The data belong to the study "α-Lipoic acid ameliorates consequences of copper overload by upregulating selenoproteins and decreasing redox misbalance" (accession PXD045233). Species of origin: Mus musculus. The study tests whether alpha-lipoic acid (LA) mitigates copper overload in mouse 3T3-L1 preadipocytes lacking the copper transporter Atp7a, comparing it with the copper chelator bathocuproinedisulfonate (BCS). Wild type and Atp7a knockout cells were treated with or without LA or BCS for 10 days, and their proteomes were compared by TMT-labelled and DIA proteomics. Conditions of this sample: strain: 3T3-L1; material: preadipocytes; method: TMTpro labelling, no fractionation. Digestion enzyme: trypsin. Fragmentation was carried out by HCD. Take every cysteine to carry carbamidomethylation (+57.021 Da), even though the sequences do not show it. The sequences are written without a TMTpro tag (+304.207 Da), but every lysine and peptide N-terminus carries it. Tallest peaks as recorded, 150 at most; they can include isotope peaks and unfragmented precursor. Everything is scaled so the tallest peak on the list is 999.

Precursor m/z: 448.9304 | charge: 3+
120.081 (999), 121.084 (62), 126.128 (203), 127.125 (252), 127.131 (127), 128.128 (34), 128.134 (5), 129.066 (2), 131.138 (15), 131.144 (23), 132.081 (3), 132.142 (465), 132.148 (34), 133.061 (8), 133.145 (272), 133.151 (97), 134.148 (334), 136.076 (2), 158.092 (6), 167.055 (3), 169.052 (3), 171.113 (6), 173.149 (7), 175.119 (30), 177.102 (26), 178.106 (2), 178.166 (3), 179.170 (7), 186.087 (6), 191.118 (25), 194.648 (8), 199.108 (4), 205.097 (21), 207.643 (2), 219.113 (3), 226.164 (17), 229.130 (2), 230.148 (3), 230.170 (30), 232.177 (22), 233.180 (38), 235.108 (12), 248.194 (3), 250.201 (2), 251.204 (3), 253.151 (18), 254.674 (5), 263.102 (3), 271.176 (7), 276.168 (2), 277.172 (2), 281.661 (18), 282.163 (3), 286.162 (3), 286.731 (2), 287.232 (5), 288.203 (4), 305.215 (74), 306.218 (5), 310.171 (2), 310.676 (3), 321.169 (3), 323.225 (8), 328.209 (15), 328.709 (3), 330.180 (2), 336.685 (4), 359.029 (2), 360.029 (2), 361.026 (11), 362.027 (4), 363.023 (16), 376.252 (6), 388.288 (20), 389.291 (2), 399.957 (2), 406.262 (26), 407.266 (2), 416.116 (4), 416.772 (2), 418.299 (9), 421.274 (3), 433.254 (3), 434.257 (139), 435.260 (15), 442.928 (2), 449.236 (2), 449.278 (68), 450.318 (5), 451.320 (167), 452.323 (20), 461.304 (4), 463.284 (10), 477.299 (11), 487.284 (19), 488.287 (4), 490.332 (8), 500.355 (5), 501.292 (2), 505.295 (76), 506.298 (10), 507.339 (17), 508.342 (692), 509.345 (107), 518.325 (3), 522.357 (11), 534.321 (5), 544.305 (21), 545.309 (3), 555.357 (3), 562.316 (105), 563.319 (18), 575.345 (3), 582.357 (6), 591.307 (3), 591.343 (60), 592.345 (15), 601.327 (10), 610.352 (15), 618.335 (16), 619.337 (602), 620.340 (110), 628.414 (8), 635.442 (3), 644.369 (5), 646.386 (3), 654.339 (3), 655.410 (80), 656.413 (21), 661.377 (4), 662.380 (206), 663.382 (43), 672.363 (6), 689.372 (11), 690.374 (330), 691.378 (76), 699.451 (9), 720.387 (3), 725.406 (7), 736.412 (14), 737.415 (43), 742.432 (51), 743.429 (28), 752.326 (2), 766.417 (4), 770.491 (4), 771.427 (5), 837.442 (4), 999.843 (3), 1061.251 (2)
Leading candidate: EAGGAFGK, 99%
PTMs: only the fixed ones | Molecular formula: C48[13C]14H99N11[15N]4O17 | Theoretical neutral mass: 1343.7694 Da | Precursor error: -0.1 ppm | Intensity explained: 89% | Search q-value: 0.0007 | Source protein: ATPase inhibitor, mitochondrial (Atp5if1, O35143) | Protein positions: 42-49 | Taxon: Mus musculus | Order taken from the database: none
Fragment matches:
y_1: 451.320
y_1 2+: 226.164
y_2: 508.342
y_2 2+: 254.674
y_3: 655.410
y_3 2+: 328.209
b_1: 434.257
b_2: 505.295
b_3: 562.316
b_4: 619.337
b_5: 690.374
b_6: 837.442
y_2-H2O: 490.332
b_2-H2O: 487.284
b_3-H2O: 544.305
b_4-H2O: 601.327
b_5-H2O: 672.363
a_1: 406.262
a_2: 477.299
a_3: 534.321
a_4: 591.343
a_5: 662.380
prec-H2O 3+: 442.928
internal-AG: 129.066
internal-FG-CO: 177.102
internal-AGG: 186.087
internal-AF-CO: 191.118
internal-FG: 205.097
internal-AF: 219.113
imm(F): 120.081
intact tag: 305.215
reporter ion: 126.128
reporter ion: 127.125
reporter ion: 127.131
reporter ion: 128.128
reporter ion: 128.134
reporter ion: 131.138
reporter ion: 131.144
reporter ion: 132.142
reporter ion: 132.148
reporter ion: 133.145
reporter ion: 133.151
reporter ion: 134.148
imm(F) 13C: 121.084
internal-FG-CO 13C: 178.106
intact tag 13C: 306.218
y_3 2+ 13C: 328.709
a_1 13C: 407.266
b_1 13C: 435.260
y_1 13C: 452.323
b_2-H2O 13C: 488.287
b_2 13C: 506.298
y_2 13C: 509.345
b_3-H2O 13C: 545.309
b_3 13C: 563.319
a_4 13C: 592.345
b_4 13C: 620.340
y_3 13C: 656.413
a_5 13C: 663.382
b_5 13C: 691.378